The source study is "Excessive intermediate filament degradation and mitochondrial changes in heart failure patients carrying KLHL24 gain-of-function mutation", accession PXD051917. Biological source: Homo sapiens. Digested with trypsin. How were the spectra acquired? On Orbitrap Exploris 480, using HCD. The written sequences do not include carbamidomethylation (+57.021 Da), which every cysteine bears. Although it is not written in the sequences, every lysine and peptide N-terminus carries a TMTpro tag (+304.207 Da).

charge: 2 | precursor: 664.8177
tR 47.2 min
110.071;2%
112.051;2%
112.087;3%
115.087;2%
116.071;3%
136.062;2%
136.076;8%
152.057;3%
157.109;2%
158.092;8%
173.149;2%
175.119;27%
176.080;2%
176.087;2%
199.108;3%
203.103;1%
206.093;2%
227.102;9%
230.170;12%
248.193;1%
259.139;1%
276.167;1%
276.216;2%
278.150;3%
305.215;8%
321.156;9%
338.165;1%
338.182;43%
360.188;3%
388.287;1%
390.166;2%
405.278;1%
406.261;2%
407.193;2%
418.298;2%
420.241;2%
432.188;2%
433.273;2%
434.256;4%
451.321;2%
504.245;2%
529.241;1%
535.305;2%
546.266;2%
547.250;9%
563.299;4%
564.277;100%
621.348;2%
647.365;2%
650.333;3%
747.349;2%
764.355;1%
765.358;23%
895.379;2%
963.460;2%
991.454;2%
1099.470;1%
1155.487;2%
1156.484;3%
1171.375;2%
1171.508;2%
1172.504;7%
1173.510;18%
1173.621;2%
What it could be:
#1 EESDPEYR | 99%
Share of listed intensity explained: 72%
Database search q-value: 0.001
Source protein: WD repeat-containing protein 7 (WDR7, Q9Y4E6)
Location: 774-781
Protein's organism: Homo sapiens
Residues the ladder does not order: P5-E6
Fragment assignments: 175.119 is y1, 338.182 is y2, 564.277 is y4, 895.379 is y7, 434.256 is b1, 563.299 is b2, 650.333 is b3, 765.358 is b4, 991.454 is b6, 157.109 is y1-H2O, 158.092 is y1-NH3, 321.156 is y2-NH3, 546.266 is y4-H2O, 547.250 is y4-NH3, 747.349 is b4-H2O, 406.261 is a1, 535.305 is a2, 963.460 is a6, 199.108 is PE-CO internal, 227.102 is PE internal, 390.166 is PEY internal, 112.087 is imm R-NH3, 136.076 is imm Y, 305.215 is whole tag